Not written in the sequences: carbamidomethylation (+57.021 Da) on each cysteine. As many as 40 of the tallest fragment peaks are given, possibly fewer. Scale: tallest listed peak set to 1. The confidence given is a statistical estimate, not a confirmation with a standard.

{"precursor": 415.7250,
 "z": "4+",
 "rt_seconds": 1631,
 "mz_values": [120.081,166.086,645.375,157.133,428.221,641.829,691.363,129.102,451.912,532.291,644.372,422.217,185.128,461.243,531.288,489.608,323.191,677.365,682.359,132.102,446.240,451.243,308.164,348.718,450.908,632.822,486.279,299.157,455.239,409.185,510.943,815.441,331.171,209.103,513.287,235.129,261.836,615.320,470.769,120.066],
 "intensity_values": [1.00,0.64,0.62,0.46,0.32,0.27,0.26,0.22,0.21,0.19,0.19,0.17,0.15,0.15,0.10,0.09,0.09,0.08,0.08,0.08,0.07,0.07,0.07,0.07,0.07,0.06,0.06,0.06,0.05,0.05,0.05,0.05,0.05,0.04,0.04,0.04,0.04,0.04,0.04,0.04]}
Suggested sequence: RSNKETVKHSDVLF
Posterior probability: 90%
Could also be: none found
Modified residues: none; Molecular formula: C72H118N22O23; Monoisotopic mass: 1658.8740 Da; Precursor error: -1.9 ppm; Cleavages seen: 6 of 13; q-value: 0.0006; Species: Homo sapiens; Measured neutral mass: 1658.871 Da; Order taken from the database: R1-K4, T6-V7, K8-D11
Fragment assignments: 166.086 [y1] | 486.279 [b4] | 615.320 [b5] | 308.164 [b5^2] | 815.441 [b7] | 641.829 [b11^2] | 428.221 [b11^3] | 691.363 [b12^2] | 461.243 [b12^3] | 235.129 [b4-17^2] | 299.157 [b5-18^2] | 532.291 [b9-17^2] | 632.822 [b11-18^2] | 682.359 [b12-18^2] | 120.081 [imm(F)]

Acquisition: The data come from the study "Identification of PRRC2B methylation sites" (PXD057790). The sample under study is from Homo sapiens. Anti-HA immunoprecipitation from HEK 293T cells; S-trap digestion with chymotrypsin, reduction and alkylation, Oasis HLB cleanup; nanoAcquity nanoLC on Q Exactive Plus, DDA Top10; Proteome Discoverer search for arginine methylation. Sample details: strain: HEK 293T; extract: chymotrypsin digest. The digesting enzyme was chymotrypsin. Fragmented by HCD.